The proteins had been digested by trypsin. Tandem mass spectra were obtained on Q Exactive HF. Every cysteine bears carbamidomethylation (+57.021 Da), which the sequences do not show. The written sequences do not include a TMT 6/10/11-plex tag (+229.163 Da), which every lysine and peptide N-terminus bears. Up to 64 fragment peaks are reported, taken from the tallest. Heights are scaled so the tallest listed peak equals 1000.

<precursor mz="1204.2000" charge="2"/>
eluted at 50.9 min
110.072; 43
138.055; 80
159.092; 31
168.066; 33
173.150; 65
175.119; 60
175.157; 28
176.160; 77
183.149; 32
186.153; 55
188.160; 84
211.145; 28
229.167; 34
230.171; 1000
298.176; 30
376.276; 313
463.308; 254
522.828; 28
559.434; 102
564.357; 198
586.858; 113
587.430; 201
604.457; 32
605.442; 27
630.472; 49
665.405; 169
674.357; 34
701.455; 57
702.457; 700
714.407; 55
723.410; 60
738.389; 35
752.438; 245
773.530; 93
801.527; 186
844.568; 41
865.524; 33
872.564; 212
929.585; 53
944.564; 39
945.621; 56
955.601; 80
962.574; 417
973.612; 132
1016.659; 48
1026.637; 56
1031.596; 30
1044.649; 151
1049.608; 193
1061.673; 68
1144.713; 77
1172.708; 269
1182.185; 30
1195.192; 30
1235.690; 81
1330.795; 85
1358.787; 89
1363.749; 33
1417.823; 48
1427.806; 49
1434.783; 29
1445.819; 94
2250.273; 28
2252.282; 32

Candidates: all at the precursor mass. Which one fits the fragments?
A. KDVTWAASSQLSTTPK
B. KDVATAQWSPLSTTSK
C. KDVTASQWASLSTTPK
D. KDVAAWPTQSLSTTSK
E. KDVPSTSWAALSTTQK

Final answer: B, KDVATAQWSPLSTTSK. b and y ions that find a matching peak: 4 for A, 21 for B, 9 for C, 10 for D and 4 for E.

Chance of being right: 0.99
Fragment ions: 159.092 -> imm. W, 183.149 -> PL-CO internal, 211.145 -> PL internal, 230.171 -> cleaved tag, 298.176 -> SPL internal, 376.276 -> y_1, 463.308 -> y_2, 559.434 -> a_1, 564.357 -> y_3, 587.430 -> b_1, 665.405 -> y_4, 702.457 -> b_2, 714.407 -> b_9-H2O²⁺, 723.410 -> b_9²⁺, 752.438 -> y_5, 773.530 -> a_3, 801.527 -> b_3, 844.568 -> a_4, 865.524 -> y_6, 872.564 -> b_4, 944.564 -> y_7-H2O, 945.621 -> a_5, 955.601 -> b_5-H2O, 962.574 -> y_7, 973.612 -> b_5, 1016.659 -> a_6, 1026.637 -> b_6-H2O, 1031.596 -> y_8-H2O, 1044.649 -> b_6, 1049.608 -> y_8, 1144.713 -> a_7, 1172.708 -> b_7, 1195.192 -> parent-H2O²⁺, 1235.690 -> y_9, 1330.795 -> a_8, 1358.787 -> b_8, 1363.749 -> y_10, 1417.823 -> a_9, 1427.806 -> b_9-H2O, 1434.783 -> y_11, 1445.819 -> b_9